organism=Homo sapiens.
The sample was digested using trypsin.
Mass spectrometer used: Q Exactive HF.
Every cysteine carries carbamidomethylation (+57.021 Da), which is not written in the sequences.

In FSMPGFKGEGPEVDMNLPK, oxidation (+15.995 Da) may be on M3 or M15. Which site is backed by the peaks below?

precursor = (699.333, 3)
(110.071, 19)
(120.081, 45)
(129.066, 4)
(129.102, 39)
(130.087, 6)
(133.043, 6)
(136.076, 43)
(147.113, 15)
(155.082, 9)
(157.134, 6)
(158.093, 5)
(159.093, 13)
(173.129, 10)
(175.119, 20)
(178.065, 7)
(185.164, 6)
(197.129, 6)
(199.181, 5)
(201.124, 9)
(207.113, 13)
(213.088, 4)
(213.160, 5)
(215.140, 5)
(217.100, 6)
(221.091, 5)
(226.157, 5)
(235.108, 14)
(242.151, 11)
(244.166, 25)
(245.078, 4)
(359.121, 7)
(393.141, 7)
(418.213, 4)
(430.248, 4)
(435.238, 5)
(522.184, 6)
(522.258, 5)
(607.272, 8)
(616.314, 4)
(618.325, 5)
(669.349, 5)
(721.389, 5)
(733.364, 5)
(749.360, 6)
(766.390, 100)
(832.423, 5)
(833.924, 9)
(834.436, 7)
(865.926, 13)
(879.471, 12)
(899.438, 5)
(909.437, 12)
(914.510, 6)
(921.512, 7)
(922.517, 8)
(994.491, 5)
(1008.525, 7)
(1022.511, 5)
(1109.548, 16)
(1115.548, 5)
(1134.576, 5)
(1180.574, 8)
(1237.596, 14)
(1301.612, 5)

Modified at M15: FSMPGFKGEGPEVDM(ox)NLPK. y6 at 733.364, y16^2 at 865.926 and y10 at 1115.548: consistent with M15, not with M3.

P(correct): 99%
Fragment assignments:
120.081: immonium F
129.102: y1-H2O
130.087: y1-NH3
147.113: y1
207.113: a2
217.100: b2-H2O
226.157: y2-H2O
235.108: b2
244.166: y2
430.248: PGFK internal
616.314: PGFKGE internal
618.325: y5
733.364: y6
832.423: y7
833.924: y16-CH4SO^2
865.926: y16^2
1115.548: y10
1301.612: y12